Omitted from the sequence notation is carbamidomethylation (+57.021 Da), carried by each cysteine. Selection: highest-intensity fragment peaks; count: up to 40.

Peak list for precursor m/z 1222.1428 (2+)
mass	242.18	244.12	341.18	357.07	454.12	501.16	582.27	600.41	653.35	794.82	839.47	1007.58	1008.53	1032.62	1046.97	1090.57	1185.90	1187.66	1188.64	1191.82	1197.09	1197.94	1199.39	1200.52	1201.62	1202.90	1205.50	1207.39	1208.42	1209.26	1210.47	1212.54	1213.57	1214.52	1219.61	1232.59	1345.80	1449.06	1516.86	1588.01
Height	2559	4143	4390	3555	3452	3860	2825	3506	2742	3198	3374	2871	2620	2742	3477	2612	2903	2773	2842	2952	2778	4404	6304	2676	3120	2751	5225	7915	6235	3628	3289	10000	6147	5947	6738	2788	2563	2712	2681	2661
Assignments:
244.12	y(2)+
501.16	y(5)+
582.27	b(6)-H2O+
600.41	y(6)+ or b(6)+
653.35	b(7)-H2O+
839.47	b(9)-H2O+
1032.62	y(10)+
1232.59	y(12)+
1345.80	y(13)+
Interpretation: TALQDAASVAGLLVTTEAMVADAPK
P(correct): 90%
Other candidates: none
Molecular formula: C105H179N27O37S | Theoretical neutral mass: 2442.2676 Da | Precursor error: +1.4 ppm | Intensity explained: 19% | Bond coverage: 5 of 24 | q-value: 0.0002

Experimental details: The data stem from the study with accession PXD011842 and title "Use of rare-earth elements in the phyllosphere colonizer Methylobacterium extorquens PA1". Taxonomy: Methylorubrum extorquens PA1. The sample: strain: PA1; material: bacterial cells; setting: in planta (Arabidopsis thaliana phyllosphere). Peptides were generated by digestion with trypsin. The instrument was Orbitrap Fusion, and the fragmentation method was HCD. Expect fragment mass errors of up to 0.5 m/z.